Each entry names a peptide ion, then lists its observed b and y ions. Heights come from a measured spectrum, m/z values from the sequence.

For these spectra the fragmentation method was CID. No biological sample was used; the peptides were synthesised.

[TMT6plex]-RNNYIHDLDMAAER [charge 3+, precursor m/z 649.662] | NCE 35
304.162 2 = y2
307.682 4 = b3²⁺
375.199 14 = y3
386.271 2 = b1
389.214 12 = b4²⁺
446.236 14 = y4
500.314 10 = b2
514.285 22 = b6²⁺
529.240 19 = y9²⁺
571.799 100 = b7²⁺
577.276 46 = y5
585.782 24 = y10²⁺
614.357 6 = b3
628.341 19 = b8²⁺
667.314 1 = y11²⁺
685.854 69 = b9²⁺
692.303 12 = y6
724.335 1 = y12²⁺
751.375 11 = b10²⁺
777.421 8 = b4
781.357 2 = y13²⁺
786.893 8 = b11²⁺
805.387 36 = y7
822.412 14 = b12²⁺
886.933 15 = b13²⁺
890.505 15 = b5
920.414 25 = y8
1027.563 1 = b6
1057.473 13 = y9
1142.590 7 = b7
1170.557 2 = y10

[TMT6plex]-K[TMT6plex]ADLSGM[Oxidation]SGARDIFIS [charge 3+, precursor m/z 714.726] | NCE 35
387.250 92 = b3²⁺
487.308 8 = b5²⁺
515.818 8 = b6²⁺
589.336 8 = b7²⁺
632.852 15 = b8²⁺
658.465 100 = b2
661.363 8 = b9²⁺
696.881 8 = b10²⁺
832.446 8 = b12²⁺
888.988 23 = b13²⁺
962.522 92 = b14²⁺
965.505 8 = y9
1369.678 8 = y13

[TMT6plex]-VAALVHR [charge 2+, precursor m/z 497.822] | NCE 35
175.119 39 = y1
312.178 6 = y2
329.239 23 = b1
400.276 14 = b2
411.246 30 = y3
471.313 20 = b3
524.330 7 = y4
584.397 42 = b4
595.367 14 = y5
666.405 58 = y6
683.465 100 = b5
820.524 49 = b6

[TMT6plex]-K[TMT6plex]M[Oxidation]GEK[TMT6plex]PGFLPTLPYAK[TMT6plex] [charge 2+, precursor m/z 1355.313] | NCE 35
707.429 89 = y4
820.513 11 = y5
846.510 11 = b9²⁺
920.528 11 = b4
1002.102 22 = b12²⁺
1018.613 100 = y7
1131.698 22 = y8
1167.679 11 = b15²⁺
1277.785 56 = b5
1278.766 22 = y9
1432.840 56 = y11
1578.928 11 = b8
1692.012 67 = b9
1790.098 22 = y12

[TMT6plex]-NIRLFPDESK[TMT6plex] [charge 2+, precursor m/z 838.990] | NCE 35
344.213 2 = b1
376.276 15 = y1
457.297 3 = b2
463.308 21 = y2
543.319 8 = b7²⁺
592.350 100 = y3
607.840 3 = b8²⁺
610.845 3 = y8²⁺
613.398 9 = b3
667.388 6 = y9²⁺
707.377 3 = y4
726.482 7 = b4
804.430 25 = y5
873.551 14 = b5
951.498 11 = y6
1064.583 7 = y7
1085.630 96 = b7
1214.673 15 = b8
1301.705 3 = b9
1333.768 1 = y9

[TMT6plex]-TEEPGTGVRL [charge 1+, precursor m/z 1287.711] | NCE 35
444.293 1 = y4
460.260 4 = b2
545.341 1 = y5
589.303 10 = b3
686.356 1 = b4
699.415 100 = y7
743.377 2 = b5
828.457 33 = y8
844.425 3 = b6
901.446 6 = b7
957.500 3 = y9
1000.515 9 = b8
1156.616 25 = b9

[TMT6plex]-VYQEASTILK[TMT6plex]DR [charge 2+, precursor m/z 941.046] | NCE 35
329.239 13 = b1
492.302 12 = b2
566.848 2 = y8²⁺
620.361 14 = b3
631.369 1 = y9²⁺
647.404 7 = y3
695.399 3 = y10²⁺
749.403 26 = b4
760.488 13 = y4
776.930 11 = y11²⁺
796.477 8 = b10²⁺
820.440 14 = b5
853.990 100 = b11²⁺
873.572 5 = y5
907.472 9 = b6
974.620 6 = y6
1008.520 5 = b7
1061.652 13 = y7
1121.604 3 = b8
1132.689 27 = y8
1234.688 5 = b9
1261.731 10 = y9
1389.790 6 = y10
1552.853 22 = y11
1591.946 2 = b10
1706.973 28 = b11

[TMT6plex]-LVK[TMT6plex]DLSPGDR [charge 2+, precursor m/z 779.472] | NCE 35
343.254 5 = b1
442.323 2 = b2
444.220 13 = y4
514.349 2 = b5²⁺
531.252 6 = y5
557.865 4 = b6²⁺
558.814 4 = y8²⁺
608.348 2 = y9²⁺
644.336 91 = y6
692.416 36 = b9²⁺
759.363 6 = y7
799.581 6 = b3
914.608 100 = b4
1027.692 7 = b5
1114.724 12 = b6
1116.621 7 = y8
1211.776 1 = b7
1215.689 5 = y9
1383.825 44 = b9

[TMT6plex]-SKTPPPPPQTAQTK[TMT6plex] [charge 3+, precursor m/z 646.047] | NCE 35
303.195 2 = y3²⁺
322.202 1 = b4²⁺
370.729 12 = b5²⁺
376.276 24 = y1
389.237 2 = y5²⁺
419.255 19 = b6²⁺
445.297 7 = b2
467.782 33 = b7²⁺
477.323 25 = y2
501.793 1 = y7²⁺
516.308 6 = b8²⁺
546.345 100 = b3
550.319 21 = y8²⁺
580.337 21 = b9²⁺
598.845 27 = y9²⁺
605.382 32 = y3
630.861 31 = b10²⁺
666.380 51 = b11²⁺
676.419 11 = y4
695.898 91 = y11²⁺
730.409 35 = b12²⁺
740.450 5 = b5
746.422 8 = y12²⁺
777.467 10 = y5
780.933 16 = b13²⁺
810.470 2 = y13²⁺
837.503 6 = b6
905.525 2 = y6
1002.578 12 = y7
1099.631 10 = y8
1159.667 2 = b9
1196.684 3 = y9

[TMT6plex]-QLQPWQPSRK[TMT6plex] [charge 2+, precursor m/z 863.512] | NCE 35
358.229 23 = b1
376.276 11 = y1
471.313 26 = b2
532.377 1 = y2
564.330 13 = y7²⁺
599.371 63 = b3
619.409 4 = y3
628.359 4 = y8²⁺
675.878 8 = b9²⁺
684.901 25 = y9²⁺
696.424 2 = b4
716.462 41 = y4
844.520 9 = y5
882.503 7 = b5
1010.562 27 = b6
1030.599 4 = y6
1127.652 100 = y7
1255.711 18 = y8
1350.748 10 = b9
1368.795 21 = y9

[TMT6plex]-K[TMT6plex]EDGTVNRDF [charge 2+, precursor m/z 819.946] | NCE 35
437.214 2 = y3
526.736 2 = y9²⁺
544.821 1 = b6²⁺
551.257 2 = y4
587.428 9 = b1
601.843 2 = b7²⁺
650.326 4 = y5
679.893 20 = b8²⁺
716.471 18 = b2
737.407 84 = b9²⁺
751.373 3 = y6
808.395 75 = y7
831.498 100 = b3
888.519 2 = b4
923.422 10 = y8
989.567 1 = b5
1052.464 4 = y9
1088.635 2 = b6
1202.678 2 = b7

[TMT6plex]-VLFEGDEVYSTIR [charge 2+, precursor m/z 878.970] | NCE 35
288.203 2 = y2
329.239 58 = b1
389.251 3 = y3
442.323 57 = b2
476.283 9 = y4
589.391 41 = b3
639.346 13 = y5
718.434 77 = b4
738.414 51 = y6
775.455 15 = b5
867.457 79 = y7
890.482 95 = b6
982.484 11 = y8
1019.525 64 = b7
1039.505 100 = y9
1118.593 58 = b8
1168.548 52 = y10
1281.656 24 = b9
1315.616 83 = y11
1368.688 7 = b10
1428.701 98 = y12
1469.736 5 = b11
1582.820 7 = b12